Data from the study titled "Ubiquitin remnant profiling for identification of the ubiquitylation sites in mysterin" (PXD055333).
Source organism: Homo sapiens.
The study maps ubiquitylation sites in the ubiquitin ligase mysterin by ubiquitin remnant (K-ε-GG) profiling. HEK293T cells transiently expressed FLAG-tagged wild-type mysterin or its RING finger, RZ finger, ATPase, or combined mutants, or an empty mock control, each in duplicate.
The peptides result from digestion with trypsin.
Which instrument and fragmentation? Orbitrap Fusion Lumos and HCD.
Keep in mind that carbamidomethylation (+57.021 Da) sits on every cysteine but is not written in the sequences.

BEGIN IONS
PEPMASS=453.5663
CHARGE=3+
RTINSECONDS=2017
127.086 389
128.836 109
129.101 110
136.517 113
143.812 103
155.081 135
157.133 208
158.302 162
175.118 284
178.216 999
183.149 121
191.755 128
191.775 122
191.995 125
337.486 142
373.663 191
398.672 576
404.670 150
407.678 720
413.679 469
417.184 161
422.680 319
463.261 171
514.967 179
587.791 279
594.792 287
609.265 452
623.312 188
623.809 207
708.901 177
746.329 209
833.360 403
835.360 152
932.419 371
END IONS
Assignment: LAK(gg)VSHMTSDR
ID confidence: confident
Molecular formula: C55H95N19O19S | Bond coverage: 7 of 10 | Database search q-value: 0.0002 | Order taken from the database: M7-D10
What each peak is: a2 157.13 | y1 175.12 | y6++ 373.66 | y7++ 417.18 | y9++ 587.79 | y5 609.27 | y10++ 623.31 | y10++ isotope 623.81 | y6 746.33 | y7 833.36 | y8 932.42